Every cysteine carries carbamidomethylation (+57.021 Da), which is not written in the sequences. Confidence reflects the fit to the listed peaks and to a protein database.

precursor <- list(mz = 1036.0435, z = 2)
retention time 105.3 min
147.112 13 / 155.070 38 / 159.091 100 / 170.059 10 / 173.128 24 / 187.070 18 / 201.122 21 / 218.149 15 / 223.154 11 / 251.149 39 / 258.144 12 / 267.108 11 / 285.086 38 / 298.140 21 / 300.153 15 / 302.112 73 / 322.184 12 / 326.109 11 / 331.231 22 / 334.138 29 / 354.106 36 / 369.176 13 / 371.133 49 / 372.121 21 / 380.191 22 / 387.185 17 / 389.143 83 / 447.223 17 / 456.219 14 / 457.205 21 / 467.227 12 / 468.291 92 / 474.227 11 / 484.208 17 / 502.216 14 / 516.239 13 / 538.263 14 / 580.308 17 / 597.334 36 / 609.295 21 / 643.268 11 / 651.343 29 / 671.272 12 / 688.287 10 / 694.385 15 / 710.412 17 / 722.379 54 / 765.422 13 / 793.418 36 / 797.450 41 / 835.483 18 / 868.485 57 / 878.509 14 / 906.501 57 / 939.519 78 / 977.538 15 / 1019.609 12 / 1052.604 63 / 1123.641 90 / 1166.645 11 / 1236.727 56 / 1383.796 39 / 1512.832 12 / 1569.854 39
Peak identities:
- y1, 147.112
- Imm-W, 159.091
- GE internal, 187.070
- y2-NH3, 201.122
- y2, 218.149
- HL-CO internal, 223.154
- HL internal, 251.149
- SLG internal, 258.144
- EH internal, 267.108
- LGE internal, 300.153
- b2, 302.112
- HLA internal, 322.184
- y3, 331.231
- GEF internal, 334.138
- b3-H2O, 371.133
- LEH internal, 380.191
- SLGE internal, 387.185
- b3, 389.143
- LGEF internal, 447.223
- y4, 468.291
- y5-NH3, 580.308
- y5, 597.334
- b6, 688.287
- y6, 710.412
- y7, 797.450
- y8, 868.485
- y9, 939.519
- y10, 1052.604
- y11, 1123.641
- y12, 1236.727
- y13, 1383.796
- y14, 1512.832
- y15, 1569.854
Peptide: WDSLGEFLALAASLEHLAK (near certain)
Formula: C96H147N23O28
Calculated monoisotopic mass: 2070.0786 Da
Mass error: -3.0 ppm
Explained intensity: 66%
Bonds covered: 17 of 18
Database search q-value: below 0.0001
Protein match: Isocitrate dehydrogenase [NADP] (idh, A0A0K2G8E9)
Position in protein: 602-620

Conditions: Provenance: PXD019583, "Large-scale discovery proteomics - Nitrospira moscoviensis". Sample origin: Nitrospira moscoviensis. The sample: run type: fraction series; strain: M-1; genome: NZ_CP011801.1; material: cells; medium: NOB mineral salts medium with nitrite; setting: membrane bioreactor, steady state; extract: soluble protein fraction, high pH reversed-phase fractionated; fraction: high pH fraction 8. Peptides were produced with trypsin as the protease. The data come from Q Exactive.